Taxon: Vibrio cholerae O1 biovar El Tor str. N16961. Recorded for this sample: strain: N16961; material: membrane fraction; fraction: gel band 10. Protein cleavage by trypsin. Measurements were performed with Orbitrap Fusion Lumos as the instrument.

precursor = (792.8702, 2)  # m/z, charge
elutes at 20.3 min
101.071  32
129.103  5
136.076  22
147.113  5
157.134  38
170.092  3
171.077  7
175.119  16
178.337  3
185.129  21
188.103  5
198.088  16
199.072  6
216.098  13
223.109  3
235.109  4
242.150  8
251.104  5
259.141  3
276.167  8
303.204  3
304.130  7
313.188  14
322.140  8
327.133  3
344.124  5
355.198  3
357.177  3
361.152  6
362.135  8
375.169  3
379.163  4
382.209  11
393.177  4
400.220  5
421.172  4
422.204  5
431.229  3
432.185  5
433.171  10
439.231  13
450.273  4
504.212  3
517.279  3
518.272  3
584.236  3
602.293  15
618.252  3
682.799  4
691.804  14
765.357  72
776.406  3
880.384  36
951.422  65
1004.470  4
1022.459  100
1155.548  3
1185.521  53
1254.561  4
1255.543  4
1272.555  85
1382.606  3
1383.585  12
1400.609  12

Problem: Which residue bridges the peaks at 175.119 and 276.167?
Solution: The interval measures 101.048 and matches threonine (T), residue mass 101.048.

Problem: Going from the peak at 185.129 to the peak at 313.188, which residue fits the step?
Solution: The difference is 128.059, which corresponds to glutamine (Q), residue mass 128.059.

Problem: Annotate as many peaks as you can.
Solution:
175.119 → y1+
276.167 → y2+
439.231 → y3+
602.293 → y4+
765.357 → y5+
880.384 → y6+
951.422 → y7+
1022.459 → y8+
1185.521 → y9+
1272.555 → y10+
1400.609 → y11+
185.129 → b2+
313.188 → b3+
400.220 → b4+
259.141 → y2-NH3+
422.204 → y3-NH3+
432.185 → y6-NH3++
1382.606 → y11-H2O+
1383.585 → y11-NH3+
691.804 → y11-H2O++
382.209 → b4-H2O+
157.134 → a2+
188.103 → int. QS-CO
198.088 → int. QS-H2O
216.098 → int. QS
223.109 → int. SY-CO
235.109 → int. YA
242.150 → int. LQ
251.104 → int. SY
304.130 → int. SYA-H2O
322.140 → int. SYA
327.133 → int. YY
361.152 → int. QSY-H2O
379.163 → int. QSY
393.177 → int. SYAA
421.172 → int. YAAD
101.071 → imm. Q
136.076 → imm. Y

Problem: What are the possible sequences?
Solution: ALQSYAADYYYTR, 99%